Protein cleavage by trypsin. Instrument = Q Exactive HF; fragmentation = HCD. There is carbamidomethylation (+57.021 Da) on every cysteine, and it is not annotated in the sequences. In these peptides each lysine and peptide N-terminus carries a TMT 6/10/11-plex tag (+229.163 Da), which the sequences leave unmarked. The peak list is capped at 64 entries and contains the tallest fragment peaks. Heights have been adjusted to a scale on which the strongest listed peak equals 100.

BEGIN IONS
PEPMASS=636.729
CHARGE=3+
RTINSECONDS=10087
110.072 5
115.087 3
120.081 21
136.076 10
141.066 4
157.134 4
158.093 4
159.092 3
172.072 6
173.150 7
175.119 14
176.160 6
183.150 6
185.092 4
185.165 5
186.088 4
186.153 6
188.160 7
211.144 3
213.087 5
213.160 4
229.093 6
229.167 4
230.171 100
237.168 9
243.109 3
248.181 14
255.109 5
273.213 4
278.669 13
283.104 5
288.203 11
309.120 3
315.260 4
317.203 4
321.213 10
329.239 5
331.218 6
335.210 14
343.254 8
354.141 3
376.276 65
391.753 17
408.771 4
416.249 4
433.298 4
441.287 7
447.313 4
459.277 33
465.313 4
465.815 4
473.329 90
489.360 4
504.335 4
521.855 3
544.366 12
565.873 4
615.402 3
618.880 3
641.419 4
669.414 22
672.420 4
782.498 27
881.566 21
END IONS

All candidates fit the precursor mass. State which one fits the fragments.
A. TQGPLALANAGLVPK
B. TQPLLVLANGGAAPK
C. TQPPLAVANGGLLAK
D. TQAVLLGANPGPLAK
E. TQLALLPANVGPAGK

Candidate B. Matches among the b and y ions: 5 for A, 11 for B, 4 for C, 4 for D and 5 for E.

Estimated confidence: very high
Fragment ions: 158.09 -> int(AN-CO) | 172.07 -> int(NG) | 183.15 -> int(PL-CO) | 185.17 -> int(LV-CO) | 186.09 -> int(AN) | 211.14 -> int(PL) | 213.16 -> int(LV) | 229.09 -> int(NGG) | 230.17 -> cleaved tag | 237.17 -> y2++ | 243.11 -> int(ANG) | 331.22 -> b1 | 376.28 -> y1 | 459.28 -> b2 | 473.33 -> y2 | 544.37 -> y3 | 615.40 -> y4 | 641.42 -> a4 | 669.41 -> b4 | 672.42 -> y5 | 782.50 -> b5 | 881.57 -> b6